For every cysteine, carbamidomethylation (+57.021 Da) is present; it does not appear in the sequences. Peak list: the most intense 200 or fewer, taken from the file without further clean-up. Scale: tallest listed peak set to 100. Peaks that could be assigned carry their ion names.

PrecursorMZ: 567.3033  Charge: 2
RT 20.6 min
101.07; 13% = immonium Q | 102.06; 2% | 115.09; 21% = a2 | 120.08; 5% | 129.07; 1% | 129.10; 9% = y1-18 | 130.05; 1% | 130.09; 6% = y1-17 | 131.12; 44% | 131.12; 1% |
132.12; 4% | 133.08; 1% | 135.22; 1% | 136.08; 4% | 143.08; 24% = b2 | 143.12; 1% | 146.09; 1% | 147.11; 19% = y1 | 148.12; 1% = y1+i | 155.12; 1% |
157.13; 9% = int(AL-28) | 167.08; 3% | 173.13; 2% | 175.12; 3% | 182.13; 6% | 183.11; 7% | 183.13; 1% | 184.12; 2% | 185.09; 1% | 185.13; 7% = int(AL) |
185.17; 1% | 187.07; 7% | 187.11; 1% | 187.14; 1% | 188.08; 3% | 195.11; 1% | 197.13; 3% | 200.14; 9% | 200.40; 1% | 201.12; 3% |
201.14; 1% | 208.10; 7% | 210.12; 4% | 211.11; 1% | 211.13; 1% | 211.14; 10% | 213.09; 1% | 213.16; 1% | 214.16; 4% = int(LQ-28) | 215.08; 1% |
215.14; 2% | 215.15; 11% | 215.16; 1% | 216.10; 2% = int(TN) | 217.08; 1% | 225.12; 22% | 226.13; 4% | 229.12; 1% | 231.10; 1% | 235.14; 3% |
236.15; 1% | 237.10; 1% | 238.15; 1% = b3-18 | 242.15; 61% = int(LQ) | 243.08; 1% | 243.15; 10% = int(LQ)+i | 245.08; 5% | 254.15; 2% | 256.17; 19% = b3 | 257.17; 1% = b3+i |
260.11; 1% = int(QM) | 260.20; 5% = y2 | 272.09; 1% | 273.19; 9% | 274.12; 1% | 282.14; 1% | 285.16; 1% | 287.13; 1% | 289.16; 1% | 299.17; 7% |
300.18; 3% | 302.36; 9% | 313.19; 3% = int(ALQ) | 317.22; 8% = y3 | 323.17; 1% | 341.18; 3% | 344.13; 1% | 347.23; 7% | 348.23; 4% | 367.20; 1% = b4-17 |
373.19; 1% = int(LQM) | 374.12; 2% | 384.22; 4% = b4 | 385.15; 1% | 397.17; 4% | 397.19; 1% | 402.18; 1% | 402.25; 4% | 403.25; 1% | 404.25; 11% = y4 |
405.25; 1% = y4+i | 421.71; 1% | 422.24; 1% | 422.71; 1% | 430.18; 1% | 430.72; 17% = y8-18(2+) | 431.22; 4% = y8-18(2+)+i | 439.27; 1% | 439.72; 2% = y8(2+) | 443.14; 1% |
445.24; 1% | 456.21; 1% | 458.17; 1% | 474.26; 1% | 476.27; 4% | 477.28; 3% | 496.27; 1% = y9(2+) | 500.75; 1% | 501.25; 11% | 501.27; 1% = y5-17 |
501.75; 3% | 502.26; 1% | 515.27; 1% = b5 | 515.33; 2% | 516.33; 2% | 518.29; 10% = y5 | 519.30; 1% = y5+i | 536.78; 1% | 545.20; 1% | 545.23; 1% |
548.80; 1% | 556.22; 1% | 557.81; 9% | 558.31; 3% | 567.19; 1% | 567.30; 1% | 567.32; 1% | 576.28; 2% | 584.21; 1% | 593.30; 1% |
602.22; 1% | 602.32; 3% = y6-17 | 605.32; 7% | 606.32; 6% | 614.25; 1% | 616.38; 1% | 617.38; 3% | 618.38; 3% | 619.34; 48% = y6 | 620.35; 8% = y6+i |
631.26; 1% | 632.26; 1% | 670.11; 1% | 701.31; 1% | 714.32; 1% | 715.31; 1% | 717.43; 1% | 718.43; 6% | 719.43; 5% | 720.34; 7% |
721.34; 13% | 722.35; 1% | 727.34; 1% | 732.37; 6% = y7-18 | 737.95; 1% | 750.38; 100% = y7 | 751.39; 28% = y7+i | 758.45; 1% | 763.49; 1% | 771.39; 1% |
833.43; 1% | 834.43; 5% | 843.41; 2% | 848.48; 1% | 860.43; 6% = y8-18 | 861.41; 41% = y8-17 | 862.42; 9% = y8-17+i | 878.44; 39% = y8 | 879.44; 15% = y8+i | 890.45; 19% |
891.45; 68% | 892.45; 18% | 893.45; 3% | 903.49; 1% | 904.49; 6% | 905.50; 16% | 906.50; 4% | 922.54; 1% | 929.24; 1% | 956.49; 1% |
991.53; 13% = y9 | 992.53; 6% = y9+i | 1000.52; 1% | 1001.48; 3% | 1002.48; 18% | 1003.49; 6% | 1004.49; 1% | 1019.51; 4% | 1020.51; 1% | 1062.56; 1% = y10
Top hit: AALQMTNSGLK
Confidence: 0.99
PTMs: none | Formula: C47H84N14O16S | Calculated mass: 1132.5910 Da | Bond coverage: 10 of 10 | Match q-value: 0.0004 | Protein: Succinate dehydrogenase flavoprotein subunit (sdhA, A0AAN5KTJ4) | Protein positions: 22-32 | Protein's organism: Legionella pneumophila | Observed mass: 1132.592 Da | Order not fixed by the main ion series: none

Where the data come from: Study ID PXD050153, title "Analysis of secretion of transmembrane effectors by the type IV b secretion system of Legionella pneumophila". Species: Legionella pneumophila. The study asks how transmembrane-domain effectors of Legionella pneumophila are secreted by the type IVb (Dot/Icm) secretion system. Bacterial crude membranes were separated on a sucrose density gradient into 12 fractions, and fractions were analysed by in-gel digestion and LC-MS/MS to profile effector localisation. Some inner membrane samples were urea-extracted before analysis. Enzyme: trypsin. The peptide ions were fragmented by HCD; the mass spectrometer was Q Exactive.